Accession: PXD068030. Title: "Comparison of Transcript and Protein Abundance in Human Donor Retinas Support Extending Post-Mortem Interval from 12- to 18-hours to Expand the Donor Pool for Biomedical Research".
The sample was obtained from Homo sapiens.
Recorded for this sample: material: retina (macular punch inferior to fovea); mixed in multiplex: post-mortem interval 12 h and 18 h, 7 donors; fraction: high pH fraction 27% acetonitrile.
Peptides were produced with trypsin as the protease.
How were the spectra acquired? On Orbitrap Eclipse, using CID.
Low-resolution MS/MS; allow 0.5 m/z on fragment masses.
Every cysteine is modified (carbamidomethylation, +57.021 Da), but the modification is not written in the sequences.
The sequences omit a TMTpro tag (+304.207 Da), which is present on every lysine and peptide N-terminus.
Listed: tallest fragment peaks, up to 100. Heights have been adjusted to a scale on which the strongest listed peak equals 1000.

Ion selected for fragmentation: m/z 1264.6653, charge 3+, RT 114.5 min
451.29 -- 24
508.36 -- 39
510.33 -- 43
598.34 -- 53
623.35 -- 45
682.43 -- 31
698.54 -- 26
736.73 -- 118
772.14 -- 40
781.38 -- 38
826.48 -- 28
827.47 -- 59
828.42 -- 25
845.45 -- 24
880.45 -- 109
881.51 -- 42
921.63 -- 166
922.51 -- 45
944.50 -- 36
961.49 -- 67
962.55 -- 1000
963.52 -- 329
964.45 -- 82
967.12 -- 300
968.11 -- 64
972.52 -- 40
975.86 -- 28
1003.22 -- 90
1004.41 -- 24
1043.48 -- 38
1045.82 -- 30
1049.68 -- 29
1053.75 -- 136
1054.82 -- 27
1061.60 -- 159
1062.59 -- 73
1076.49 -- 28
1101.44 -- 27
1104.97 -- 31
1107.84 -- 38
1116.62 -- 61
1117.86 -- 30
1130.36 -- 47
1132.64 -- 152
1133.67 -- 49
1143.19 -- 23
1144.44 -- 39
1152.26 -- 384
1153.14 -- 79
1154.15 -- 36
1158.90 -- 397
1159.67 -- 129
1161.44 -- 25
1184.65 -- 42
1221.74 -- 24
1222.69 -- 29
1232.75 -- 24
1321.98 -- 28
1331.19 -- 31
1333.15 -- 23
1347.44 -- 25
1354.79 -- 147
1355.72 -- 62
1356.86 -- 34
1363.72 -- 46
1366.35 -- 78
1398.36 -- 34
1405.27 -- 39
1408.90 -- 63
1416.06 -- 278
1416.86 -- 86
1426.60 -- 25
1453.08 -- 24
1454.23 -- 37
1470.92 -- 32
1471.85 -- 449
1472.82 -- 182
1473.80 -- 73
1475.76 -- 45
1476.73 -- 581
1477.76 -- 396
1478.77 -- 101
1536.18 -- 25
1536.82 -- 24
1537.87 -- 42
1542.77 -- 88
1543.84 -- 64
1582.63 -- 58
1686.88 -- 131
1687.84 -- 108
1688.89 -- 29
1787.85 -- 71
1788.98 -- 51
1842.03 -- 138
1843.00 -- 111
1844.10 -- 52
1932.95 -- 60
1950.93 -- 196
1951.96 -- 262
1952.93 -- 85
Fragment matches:
- y1 +K, 451.29
- y2 +G, 508.36
- y3 +D, 623.35
- y6 +PEL, 962.55
- y7 +V, 1061.60
- y8 +A, 1132.64
- y11 +PEI, 1471.85
- y11^2+, 736.73
- y12 +A, 1542.77
- y15 +PTT, 1842.03
- y15^2+, 921.63
- y16^2+ +Y, 1003.22
- y17^2+ +T, 1053.75
- y19^2+ +PI, 1158.90
- b5, 972.52
- b8 +EFD, 1363.72
- b9 +I, 1476.73
- b11 +PI, 1686.88
- b12 +T, 1787.85
- b13 +Y, 1950.93
- b21^2+, 1366.35
- b22^2+ +V, 1416.06
- b13-H2O, 1932.95
- b17-H2O^2+, 1152.26
- y6 iso1, 963.52
- y7 iso1, 1062.59
- y8 iso1, 1133.67
- y11 iso1, 1472.82
- b9 iso1, 1477.76
- y12 iso1, 1543.84
- b11 iso1, 1687.84
- b12 iso1, 1788.98
- y15 iso1, 1843.00
- b13 iso1, 1951.96
Rank 1: YEFDIEFDIPITYPTTAPEIAVPELDGK (prob. 0.99)
Monoisotopic mass: 3790.9730 Da | Error: +0.3 ppm | Bond coverage: 14 of 27 | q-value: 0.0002 | Protein match: Ubiquitin-fold modifier-conjugating enzyme 1 (UFC1, Q9Y3C8) | Protein's organism: Homo sapiens | Residues whose order the peaks leave open: Y1-I5, E6-D8, P10-I11, P14-T16, P18-I20, P23-L25